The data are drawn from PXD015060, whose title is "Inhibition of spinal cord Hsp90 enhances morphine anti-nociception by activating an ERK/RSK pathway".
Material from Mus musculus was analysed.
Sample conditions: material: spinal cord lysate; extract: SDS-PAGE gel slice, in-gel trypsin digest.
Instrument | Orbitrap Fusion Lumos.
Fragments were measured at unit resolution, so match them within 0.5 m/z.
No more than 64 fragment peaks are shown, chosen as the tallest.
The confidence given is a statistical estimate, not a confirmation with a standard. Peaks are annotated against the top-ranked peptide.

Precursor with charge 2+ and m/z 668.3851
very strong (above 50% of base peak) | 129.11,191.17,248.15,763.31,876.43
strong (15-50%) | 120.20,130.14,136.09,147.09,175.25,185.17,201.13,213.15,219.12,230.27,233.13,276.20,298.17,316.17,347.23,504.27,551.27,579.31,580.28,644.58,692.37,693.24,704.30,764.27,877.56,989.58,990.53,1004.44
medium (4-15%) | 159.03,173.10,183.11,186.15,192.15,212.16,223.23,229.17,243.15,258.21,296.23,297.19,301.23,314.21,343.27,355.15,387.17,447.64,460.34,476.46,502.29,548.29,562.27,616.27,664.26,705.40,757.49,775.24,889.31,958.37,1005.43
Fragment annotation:
129.11,y1-H2O
147.09,y1
185.17,a2
213.15,b2
248.15,y2
314.21,b3
347.23,y3
460.34,y4
476.46,y9^2
551.27,a6
579.31,b6
580.28,b6 iso1
644.58,y6
692.37,b7
693.24,b7 iso1
757.49,y7
763.31,b8
764.27,b8 iso1
876.43,b9
989.58,b10
What it could be:
1. (-h2o)-ETTAGHLALLVTK, probability 99%
Formula: C60H102N16O18
Precursor mass error: -0.1 ppm
Intensity explained: 42%
Taxon: Mus musculus
Precursor neutral mass: 1334.756 Da
Stretches of unproven order: E1-T2, G5-H6